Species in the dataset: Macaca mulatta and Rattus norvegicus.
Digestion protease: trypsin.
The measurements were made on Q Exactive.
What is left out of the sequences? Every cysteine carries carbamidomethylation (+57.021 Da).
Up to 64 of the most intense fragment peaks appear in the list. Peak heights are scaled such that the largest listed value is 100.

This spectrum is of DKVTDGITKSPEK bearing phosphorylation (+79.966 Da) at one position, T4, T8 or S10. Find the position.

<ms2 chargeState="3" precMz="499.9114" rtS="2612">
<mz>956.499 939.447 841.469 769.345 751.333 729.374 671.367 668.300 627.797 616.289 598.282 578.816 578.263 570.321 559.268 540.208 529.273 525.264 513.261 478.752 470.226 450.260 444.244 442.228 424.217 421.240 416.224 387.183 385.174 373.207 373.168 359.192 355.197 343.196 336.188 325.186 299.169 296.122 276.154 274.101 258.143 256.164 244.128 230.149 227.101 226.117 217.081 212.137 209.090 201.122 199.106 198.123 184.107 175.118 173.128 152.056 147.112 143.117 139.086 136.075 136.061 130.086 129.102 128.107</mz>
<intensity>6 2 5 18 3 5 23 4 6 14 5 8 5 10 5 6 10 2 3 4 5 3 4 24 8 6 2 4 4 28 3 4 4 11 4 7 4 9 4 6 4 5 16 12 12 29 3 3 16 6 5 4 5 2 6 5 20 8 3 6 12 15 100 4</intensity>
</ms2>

S10 is the site: DKVTDGITKS(+79.97)PEK. It is S10, and not T8, that fits y4 at 540.208 and y5 at 668.300. S10, not T4, is consistent with y4 at 540.208, b6 at 616.289 and y6 at 769.345.

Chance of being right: 0.99
Identified fragments: 129.102 is y1-H2O, 130.086 is y1-NH3, 147.112 is y1, 173.128 is internal-VT-CO, 201.122 is internal-VT, 212.137 is internal-TK-H2O, 217.081 is internal-TD, 226.117 is b2-H2O, 227.101 is b2-NH3, 230.149 is internal-TK, 244.128 is b2, 258.143 is y2-H2O, 274.101 is internal-TDG, 276.154 is y2, 325.186 is b3-H2O, 336.188 is y6-H3PO4(2+), 343.196 is b3, 355.197 is y3-H2O, 373.168 is internal-VTDG, 373.207 is y3, 385.174 is y6(2+), 387.183 is internal-TDGI, 421.240 is y8-H3PO4(2+), 442.228 is y4-H3PO4, 444.244 is b4, 470.226 is y8(2+), 478.752 is y9-H3PO4(2+), 529.273 is y10-H3PO4(2+), 540.208 is y4, 559.268 is b5, 570.321 is y5-H3PO4, 578.263 is y10(2+), 578.816 is y11-H3PO4(2+), 598.282 is b6-H2O, 616.289 is b6, 627.797 is y11(2+), 668.300 is y5, 671.367 is y6-H3PO4, 729.374 is b7, 751.333 is y6-H2O, 769.345 is y6, 841.469 is y8-H3PO4, 939.447 is y8, 956.499 is y9-H3PO4